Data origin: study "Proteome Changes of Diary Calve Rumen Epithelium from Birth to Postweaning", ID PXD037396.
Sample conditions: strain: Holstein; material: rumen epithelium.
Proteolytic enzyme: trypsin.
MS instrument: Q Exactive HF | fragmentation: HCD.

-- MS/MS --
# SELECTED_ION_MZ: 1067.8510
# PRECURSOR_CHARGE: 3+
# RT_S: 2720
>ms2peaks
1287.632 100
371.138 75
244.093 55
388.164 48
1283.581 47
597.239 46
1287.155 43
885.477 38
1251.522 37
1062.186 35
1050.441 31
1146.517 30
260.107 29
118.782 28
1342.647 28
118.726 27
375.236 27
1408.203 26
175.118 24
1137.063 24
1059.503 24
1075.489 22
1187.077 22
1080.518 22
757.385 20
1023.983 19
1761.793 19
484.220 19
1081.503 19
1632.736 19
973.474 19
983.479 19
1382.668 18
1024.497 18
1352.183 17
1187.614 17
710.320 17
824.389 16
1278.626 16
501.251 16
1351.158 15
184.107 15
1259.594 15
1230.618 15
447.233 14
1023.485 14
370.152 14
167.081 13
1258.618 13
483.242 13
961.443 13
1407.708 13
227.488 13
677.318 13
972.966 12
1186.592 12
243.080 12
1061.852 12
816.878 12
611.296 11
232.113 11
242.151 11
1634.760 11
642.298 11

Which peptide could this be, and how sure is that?
QMQLQGGSVLNTGAALSYVHANHFTEAGGSR - 0.99

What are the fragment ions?
| m/z | ion |
|---|---|
| 175.118 | y1 |
| 447.233 | y5 |
| 677.318 | y7 |
| 824.389 | y8 |
| 961.443 | y9 |
| 1075.489 | y10 |
| 1146.517 | y11 |
| 1283.581 | y12 |
| 642.298 | y12++ |
| 1382.668 | y13 |
| 1632.736 | y15 |
| 816.878 | y15++ |
| 972.966 | y19++ |
| 1023.485 | y20++ |
| 1080.518 | y21++ |
| 1137.063 | y22++ |
| 1186.592 | y23++ |
| 1258.618 | y25++ |
| 1351.158 | y27++ |
| 1407.708 | y28++ |
| 260.107 | b2 |
| 388.164 | b3 |
| 501.251 | b4 |
| 1278.626 | y26-NH3++ |
| 1342.647 | y27-NH3++ |
| 243.080 | b2-NH3 |
| 370.152 | b3-H2O |
| 371.138 | b3-NH3 |
| 483.242 | b4-H2O |
| 484.220 | b4-NH3 |
| 611.296 | b5-H2O |
| 232.113 | a2 |
| 1061.852 | p-H2O+++ |
| 1062.186 | p-NH3+++ |
| 242.151 | int(QL) |
| 973.474 | y19++ isotope |
| 1023.983 | y20++ isotope |
| 1408.203 | y28++ isotope |

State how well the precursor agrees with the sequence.
m/z (calc) = 1067.8547; error = -3.4 ppm.

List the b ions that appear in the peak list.
b2, b3 and b4.

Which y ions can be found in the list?
y1, y5, y7, y8, y9, y10, y11, y12, y13, y15, y19, y20, y21, y22, y23, y25, y27 and y28.